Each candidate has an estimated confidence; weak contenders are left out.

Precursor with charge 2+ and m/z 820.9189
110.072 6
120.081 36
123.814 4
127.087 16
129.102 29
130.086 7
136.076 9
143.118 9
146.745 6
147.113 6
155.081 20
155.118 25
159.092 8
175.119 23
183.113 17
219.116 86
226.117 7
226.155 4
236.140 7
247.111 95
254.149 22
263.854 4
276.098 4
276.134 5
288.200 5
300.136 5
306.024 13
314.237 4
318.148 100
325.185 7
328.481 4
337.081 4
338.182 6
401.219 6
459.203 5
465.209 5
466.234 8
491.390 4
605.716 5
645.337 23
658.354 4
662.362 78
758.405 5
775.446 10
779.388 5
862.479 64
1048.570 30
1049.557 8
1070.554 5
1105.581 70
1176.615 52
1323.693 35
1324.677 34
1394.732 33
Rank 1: M[+15.9949]VAFAGWSLPVQYR
Match confidence: almost certain, 99%
Molecular formula: C77H113N19O19S
Calculated monoisotopic mass: 1639.8181 Da
Mass error: +3.1 ppm
Matched intensity: 76%
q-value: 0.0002
Protein: Aminomethyltransferase, mitochondrial (AMT, P48728)
Position in protein: 49-62
Protein's organism: Homo sapiens
Observed mass: 1639.823 Da
Stretches of unproven order: M1-V2, P10-V11
Peak annotations: imm. F 120.08, imm. Y 136.08, imm. W 159.09, y1 175.12, b2-64 183.11, a2 219.12, b2 247.11, b3-64 254.15, int(FAG) 276.13, b3-18 300.14, b3 318.15, int(PVQ) 325.19, y2 338.18, b4-64 401.22, y3 466.23, y5-17 645.34, y5 662.36, y6 775.45, y7 862.48, y8 1048.57, y9 1105.58, y10 1176.62, y11 1323.69, y12 1394.73

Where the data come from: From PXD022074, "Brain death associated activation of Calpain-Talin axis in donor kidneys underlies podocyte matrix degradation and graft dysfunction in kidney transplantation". The sample was prepared from Homo sapiens. Sample conditions: run type: fraction series; material: kidney cortex biopsy, pooled; fraction: gel slice 15. Enzymatic digestion was performed using trypsin. The instrument used was Q Exactive HF.